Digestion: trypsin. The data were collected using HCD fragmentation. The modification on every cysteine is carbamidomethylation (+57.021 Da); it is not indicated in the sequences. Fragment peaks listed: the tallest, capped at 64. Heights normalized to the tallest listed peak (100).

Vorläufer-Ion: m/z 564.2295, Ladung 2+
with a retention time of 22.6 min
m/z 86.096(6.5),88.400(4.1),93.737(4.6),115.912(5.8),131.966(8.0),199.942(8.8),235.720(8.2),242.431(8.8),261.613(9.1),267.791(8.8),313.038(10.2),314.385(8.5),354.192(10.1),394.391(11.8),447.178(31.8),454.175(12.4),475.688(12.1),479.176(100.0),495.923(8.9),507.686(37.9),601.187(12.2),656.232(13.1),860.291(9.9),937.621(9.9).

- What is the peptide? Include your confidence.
  LGPGM[Oxidation]SDM[Oxidation]CK (near certain, 98%)

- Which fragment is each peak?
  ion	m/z
imm L/I	86.096
y8-CH4SO^2+	447.178
y3	454.175
y9-CH4SO^2+	475.688
y8^2+	479.176
y9^2+	507.686
y5	656.232
y7	860.291

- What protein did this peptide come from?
  Prosaposin (PSAP, P26779, Bos taurus), residues 234 to 243.

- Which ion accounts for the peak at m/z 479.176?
  m/z 479.176 is identified as y8^2+, representing the last 8 residues (PGMSDMCK), charge 2+.

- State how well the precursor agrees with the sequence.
  Since the calculated m/z is 564.2301, the error works out to -1.1 ppm.

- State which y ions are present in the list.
  y3, y5, y7, y8 and y9.